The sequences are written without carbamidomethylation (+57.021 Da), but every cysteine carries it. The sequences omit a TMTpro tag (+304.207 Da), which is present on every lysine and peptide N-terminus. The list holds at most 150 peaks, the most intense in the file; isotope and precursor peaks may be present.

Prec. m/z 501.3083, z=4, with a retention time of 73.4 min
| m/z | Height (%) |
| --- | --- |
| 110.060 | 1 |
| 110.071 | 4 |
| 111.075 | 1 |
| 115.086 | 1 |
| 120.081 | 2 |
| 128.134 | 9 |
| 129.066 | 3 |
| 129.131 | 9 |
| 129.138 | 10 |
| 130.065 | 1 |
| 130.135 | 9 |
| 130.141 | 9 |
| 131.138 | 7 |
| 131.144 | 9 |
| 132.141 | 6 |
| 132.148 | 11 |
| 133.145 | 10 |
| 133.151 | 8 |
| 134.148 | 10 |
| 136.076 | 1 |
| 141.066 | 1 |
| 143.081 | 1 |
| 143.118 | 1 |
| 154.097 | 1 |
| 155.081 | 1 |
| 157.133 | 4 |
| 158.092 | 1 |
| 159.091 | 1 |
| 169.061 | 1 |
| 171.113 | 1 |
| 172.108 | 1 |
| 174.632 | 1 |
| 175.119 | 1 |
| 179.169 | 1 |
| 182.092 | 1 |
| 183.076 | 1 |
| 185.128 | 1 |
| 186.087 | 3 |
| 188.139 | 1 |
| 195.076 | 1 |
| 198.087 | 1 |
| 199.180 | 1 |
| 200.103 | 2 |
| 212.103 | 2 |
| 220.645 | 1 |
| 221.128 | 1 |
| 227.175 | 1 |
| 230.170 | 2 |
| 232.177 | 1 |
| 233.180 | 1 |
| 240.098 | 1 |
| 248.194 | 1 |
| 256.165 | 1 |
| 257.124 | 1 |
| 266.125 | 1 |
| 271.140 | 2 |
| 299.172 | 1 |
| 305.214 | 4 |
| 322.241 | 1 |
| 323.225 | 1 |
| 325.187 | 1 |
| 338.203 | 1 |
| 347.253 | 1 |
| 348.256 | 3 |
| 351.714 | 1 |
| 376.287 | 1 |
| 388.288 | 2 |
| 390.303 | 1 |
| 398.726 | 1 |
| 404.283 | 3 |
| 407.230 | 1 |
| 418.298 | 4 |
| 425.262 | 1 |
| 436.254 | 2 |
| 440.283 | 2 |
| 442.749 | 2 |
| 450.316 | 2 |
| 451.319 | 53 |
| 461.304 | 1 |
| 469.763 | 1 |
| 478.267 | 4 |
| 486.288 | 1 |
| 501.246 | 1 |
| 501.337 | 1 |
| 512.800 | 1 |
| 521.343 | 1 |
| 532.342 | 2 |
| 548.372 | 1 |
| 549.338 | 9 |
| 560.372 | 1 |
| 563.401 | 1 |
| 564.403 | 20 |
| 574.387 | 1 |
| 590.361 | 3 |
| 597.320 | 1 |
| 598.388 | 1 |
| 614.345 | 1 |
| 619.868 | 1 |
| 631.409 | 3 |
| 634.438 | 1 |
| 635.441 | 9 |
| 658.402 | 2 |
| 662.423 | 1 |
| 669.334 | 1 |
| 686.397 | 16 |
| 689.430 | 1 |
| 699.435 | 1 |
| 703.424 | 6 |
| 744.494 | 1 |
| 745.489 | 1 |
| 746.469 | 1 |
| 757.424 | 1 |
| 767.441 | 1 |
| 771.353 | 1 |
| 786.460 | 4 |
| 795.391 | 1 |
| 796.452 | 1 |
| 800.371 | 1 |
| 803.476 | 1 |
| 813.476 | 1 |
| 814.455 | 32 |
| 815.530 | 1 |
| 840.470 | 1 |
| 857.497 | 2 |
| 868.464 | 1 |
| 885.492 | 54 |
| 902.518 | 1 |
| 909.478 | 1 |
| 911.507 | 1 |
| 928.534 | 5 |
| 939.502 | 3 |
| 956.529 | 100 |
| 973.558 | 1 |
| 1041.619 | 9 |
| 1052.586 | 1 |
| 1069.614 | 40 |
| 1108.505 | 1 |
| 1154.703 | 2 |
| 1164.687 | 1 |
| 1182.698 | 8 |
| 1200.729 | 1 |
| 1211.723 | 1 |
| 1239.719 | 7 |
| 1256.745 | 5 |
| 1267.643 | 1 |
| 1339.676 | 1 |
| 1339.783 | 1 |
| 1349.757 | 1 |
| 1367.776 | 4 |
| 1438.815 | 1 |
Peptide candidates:
#1 LMHQAALLGQALK - firm, 99%
Precursor error: -0.7 ppm
Intensity explained: 86%
Organism: Rattus norvegicus
Assignments: 451.319: y1, 564.403: y2, 635.441: y3, 418.298: b1, 549.338: b2, 686.397: b3, 814.455: b4, 885.492: b5, 956.529: b6, 1069.614: b7, 1182.698: b8, 1239.719: b9, 1367.776: b10, 1438.815: b11, 745.489: y4-H2O, 746.469: y4-NH3, 796.452: b4-H2O, 398.726: b4-H2O^2+, 868.464: b5-NH3, 939.502: b6-NH3, 469.763: b6-H2O^2+, 1052.586: b7-NH3, 1164.687: b8-H2O, 1349.757: b10-H2O, 767.441: b12-H2O^2+, 390.303: a1, 521.343: a2, 658.402: a3, 786.460: a4, 857.497: a5, 928.534: a6, 1041.619: a7, 1154.703: a8, 1211.723: a9, 1339.783: a10, 115.086: internal AA-CO, 143.081: internal AA, 143.118: internal LG-CO, 157.133: internal AL-CO, 158.092: internal GQ-CO, 171.113: internal LG, 172.108: internal QA-CO, 185.128: internal AL, 186.087: internal GQ, 199.180: internal LL-CO, 200.103: internal QA, 227.175: internal LL, 256.165: internal AAL, 257.124: internal GQA, 266.125: internal HQ, 271.140: internal QAA, 299.172: internal LGQ, 110.071: Imm-H, 305.214: tag ion, 128.134: reporter ion, 129.131: reporter ion, 129.138: reporter ion, 130.135: reporter ion, 130.141: reporter ion, 131.138: reporter ion, 131.144: reporter ion, 132.141: reporter ion, 132.148: reporter ion, 133.145: reporter ion, 133.151: reporter ion, 134.148: reporter ion, 111.075: Imm-H M+1

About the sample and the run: The biological source of the sample is Rattus norvegicus. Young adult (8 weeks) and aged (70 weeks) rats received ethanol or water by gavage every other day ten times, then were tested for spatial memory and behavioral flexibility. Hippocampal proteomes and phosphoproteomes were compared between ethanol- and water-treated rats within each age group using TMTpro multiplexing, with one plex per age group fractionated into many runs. Sample details: material: hippocampus; time: aged (70 weeks old at start); tmt mix: ethanol gavage and water gavage rats; fraction: 23. The proteins had been digested by trypsin. Measured on Q Exactive HF.